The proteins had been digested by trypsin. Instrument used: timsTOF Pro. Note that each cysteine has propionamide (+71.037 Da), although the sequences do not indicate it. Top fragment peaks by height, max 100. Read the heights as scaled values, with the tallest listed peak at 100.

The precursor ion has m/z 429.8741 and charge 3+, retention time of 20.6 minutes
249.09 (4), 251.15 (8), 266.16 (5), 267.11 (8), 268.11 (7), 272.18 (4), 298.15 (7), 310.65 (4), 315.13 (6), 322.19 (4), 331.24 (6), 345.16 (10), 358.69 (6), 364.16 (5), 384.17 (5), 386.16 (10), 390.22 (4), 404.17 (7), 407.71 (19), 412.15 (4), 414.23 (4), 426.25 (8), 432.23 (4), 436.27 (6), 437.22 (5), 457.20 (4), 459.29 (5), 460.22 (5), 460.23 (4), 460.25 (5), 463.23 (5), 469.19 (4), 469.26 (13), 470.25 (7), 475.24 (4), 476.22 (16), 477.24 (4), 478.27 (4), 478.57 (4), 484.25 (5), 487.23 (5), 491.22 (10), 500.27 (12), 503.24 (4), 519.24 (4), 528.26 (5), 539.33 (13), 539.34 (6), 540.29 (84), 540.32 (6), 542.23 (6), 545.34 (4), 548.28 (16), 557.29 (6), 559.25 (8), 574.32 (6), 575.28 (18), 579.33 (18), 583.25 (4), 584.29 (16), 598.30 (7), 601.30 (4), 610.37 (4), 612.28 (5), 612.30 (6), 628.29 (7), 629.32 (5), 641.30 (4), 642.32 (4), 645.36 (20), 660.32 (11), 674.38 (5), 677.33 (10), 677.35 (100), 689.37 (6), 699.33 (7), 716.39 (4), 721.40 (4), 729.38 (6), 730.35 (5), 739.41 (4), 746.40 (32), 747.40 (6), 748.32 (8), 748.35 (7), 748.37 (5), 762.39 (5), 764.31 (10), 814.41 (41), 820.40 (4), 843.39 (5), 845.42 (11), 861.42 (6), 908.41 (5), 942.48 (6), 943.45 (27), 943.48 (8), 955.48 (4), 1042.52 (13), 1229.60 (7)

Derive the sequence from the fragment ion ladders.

Precursor m/z 429.8741 at 3+ works out to 1286.600 Da neutral mass.

y ladder from the C-terminus, baseline water + proton = 19.018:
y2 322.19: +303.17 = a gap (could be F + R, in either order)
y3 469.26: +147.07 = F
y4 540.29: +71.03 = A
y5 677.35: +137.06 = H
y6 814.41: +137.06 = H
y7 943.45: +129.04 = E
y8 1042.52: +99.07 = V
Step from the last y ion to MH+: 245.09 = a gap (could be A + C(+71.04), or M + N, in either order)

Take a proton (1.007) as the start and read the b series from the N-terminus:
b ion 345.16: +344.15 = a stretch of undetermined residues
b ion 748.32: +403.16 = a stretch of undetermined residues

Reading, N- to C-terminus: {245.09}VEHHAF{303.17} (unresolved stretches are given as masses).

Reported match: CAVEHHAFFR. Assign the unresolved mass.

Gap 245.09 -> C[+71.0371]A (245.083)
Gap 303.17 -> FR (303.170)
Calculated mass 1286.598 Da; observed 1286.600 Da.

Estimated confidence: confident, 99%
Ions assigned: 322.19: y2, 345.16: b3, 404.17: int EHH, 407.71: y6^2+, 437.22: int AVEH, 463.23: y7-18^2+, 469.26: y3, 503.24: int HAFF, 540.29: y4, 548.28: y9-18^2+, 557.29: y9^2+, 660.32: y5-17, 677.35: y5, 748.32: b6, 814.41: y6, 943.45: y7, 1042.52: y8